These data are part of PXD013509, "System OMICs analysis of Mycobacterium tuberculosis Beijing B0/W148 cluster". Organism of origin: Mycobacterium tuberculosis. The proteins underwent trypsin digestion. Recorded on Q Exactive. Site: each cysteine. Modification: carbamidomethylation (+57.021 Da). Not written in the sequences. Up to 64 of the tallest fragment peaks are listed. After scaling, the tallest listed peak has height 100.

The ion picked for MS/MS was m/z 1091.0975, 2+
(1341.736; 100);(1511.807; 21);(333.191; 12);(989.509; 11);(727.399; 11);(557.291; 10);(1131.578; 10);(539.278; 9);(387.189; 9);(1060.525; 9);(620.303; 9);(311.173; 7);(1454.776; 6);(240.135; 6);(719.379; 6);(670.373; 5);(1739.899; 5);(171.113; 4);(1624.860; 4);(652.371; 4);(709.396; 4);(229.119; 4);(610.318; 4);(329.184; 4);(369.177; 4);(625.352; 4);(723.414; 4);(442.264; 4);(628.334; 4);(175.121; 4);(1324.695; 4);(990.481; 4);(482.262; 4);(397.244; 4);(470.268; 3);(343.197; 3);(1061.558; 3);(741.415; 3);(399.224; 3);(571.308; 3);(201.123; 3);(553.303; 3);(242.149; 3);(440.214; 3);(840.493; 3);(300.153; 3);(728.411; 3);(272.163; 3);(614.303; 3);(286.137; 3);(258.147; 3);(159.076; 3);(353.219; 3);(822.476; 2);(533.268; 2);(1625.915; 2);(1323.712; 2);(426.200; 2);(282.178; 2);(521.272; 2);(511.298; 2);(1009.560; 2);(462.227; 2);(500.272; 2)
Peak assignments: 175.121 -> y1, 333.191 -> y3, 462.227 -> y4, 533.268 -> y5, 620.303 -> y6, 719.379 -> y7, 989.509 -> y10, 1060.525 -> y11, 1131.578 -> y12, 1341.736 -> y14, 1454.776 -> y15, 1511.807 -> y16, 1739.899 -> y18, 171.113 -> b2, 258.147 -> b3, 329.184 -> b4, 442.264 -> b5, 557.291 -> b6, 670.373 -> b7, 727.399 -> b8, 840.493 -> b9, 1323.712 -> y14-H2O, 1324.695 -> y14-NH3, 240.135 -> b3-H2O, 311.173 -> b4-H2O, 539.278 -> b6-H2O, 652.371 -> b7-H2O, 709.396 -> b8-H2O, 822.476 -> b9-H2O, 159.076 -> internal SA, 201.123 -> internal LD-CO, 229.119 -> internal LD, 272.163 -> internal SAL, 286.137 -> internal DLG, 353.219 -> internal PLAA, 387.189 -> internal SALD, 399.224 -> internal LDLG
Call: AVSALDLGLPLAAGNVVSAEGTR (very high)
PTMs: none; Molecular formula: C94H161N27O32; Precursor mass error: +0.2 ppm; Share of listed intensity explained: 78%; Protein's organism: Mycobacterium tuberculosis